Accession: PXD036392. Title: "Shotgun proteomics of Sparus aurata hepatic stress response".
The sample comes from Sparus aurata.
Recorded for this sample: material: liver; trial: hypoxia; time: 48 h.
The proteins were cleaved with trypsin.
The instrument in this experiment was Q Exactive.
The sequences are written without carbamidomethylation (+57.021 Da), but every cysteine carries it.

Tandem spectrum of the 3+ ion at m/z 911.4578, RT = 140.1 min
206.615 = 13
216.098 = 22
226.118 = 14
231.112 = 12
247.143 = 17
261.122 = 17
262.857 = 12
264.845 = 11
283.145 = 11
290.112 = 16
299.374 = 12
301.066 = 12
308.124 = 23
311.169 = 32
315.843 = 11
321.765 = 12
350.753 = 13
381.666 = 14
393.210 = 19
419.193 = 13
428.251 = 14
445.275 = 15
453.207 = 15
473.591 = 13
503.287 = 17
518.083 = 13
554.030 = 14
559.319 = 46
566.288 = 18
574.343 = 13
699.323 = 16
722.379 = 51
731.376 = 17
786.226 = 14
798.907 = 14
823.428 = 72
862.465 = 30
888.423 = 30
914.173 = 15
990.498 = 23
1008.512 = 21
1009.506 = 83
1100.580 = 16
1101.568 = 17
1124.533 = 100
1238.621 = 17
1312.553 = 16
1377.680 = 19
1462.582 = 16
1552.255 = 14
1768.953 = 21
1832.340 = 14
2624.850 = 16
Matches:
1. YGSIINTIYPASGGTIDWTYNQGIK: 90%
Molecular formula: C125H186N30O39; Monoisotopic mass: 2731.3493 Da; Mass error: +0.8 ppm; Protein: Carboxypeptidase A1 (CPA1, A0A671V097)
Peak labels: 216.098 is internal NT, 261.122 is internal YP, 290.112 is b3-H2O, 308.124 is b3, 419.193 is internal YPAS, 428.251 is y4-NH3, 445.275 is y4, 559.319 is y5, 722.379 is y6, 731.376 is b7-H2O, 823.428 is y7, 862.465 is b8, 1009.506 is y8, 1124.533 is y9